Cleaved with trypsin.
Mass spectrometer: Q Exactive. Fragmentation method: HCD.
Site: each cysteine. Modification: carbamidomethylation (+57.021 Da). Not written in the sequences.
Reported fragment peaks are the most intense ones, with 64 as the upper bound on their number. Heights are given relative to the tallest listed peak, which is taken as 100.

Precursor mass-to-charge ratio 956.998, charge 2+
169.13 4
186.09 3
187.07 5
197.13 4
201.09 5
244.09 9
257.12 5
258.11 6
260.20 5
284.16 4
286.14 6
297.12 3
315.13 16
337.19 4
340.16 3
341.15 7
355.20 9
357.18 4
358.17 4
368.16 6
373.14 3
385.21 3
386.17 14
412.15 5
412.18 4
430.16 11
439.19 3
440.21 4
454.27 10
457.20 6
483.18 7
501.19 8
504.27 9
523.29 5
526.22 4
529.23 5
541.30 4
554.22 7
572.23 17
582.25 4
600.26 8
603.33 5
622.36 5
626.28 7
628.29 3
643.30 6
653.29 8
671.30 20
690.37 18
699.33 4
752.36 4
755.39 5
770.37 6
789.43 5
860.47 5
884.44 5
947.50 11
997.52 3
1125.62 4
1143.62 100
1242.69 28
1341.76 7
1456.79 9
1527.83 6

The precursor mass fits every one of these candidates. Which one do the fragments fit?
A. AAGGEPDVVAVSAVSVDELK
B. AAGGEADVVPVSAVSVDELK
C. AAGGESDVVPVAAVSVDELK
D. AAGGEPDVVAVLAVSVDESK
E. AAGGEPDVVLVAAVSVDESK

Option B, AAGGEADVVPVSAVSVDELK.

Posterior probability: 99%
Peaks accounted for: y2 = 260.20; y4 = 504.27; y5 = 603.33; y6 = 690.37; y7 = 789.43; y8 = 860.47; y9 = 947.50; y11 = 1143.62; y12 = 1242.69; y13 = 1341.76; y14 = 1456.79; y15 = 1527.83; b4 = 257.12; b5 = 386.17; b6 = 457.20; b7 = 572.23; b8 = 671.30; b9 = 770.37; y11-H2O = 1125.62; b5-H2O = 368.16; b6-H2O = 439.19; b7-H2O = 554.22; b8-H2O = 653.29; b9-H2O = 752.36; a5 = 358.17; a8 = 643.30; internal-VP-CO = 169.13; internal-AGG = 186.09; internal-GE = 187.07; internal-VP = 197.13; internal-EA = 201.09; internal-GGE = 244.09; internal-GEA = 258.11; internal-PVS = 284.16; internal-ADV = 286.14; internal-AGGE = 315.13; internal-PVSA = 355.20; internal-GEAD = 373.14; internal-ADVV = 385.21; internal-PVSAV = 454.27; internal-PVSAVS = 541.30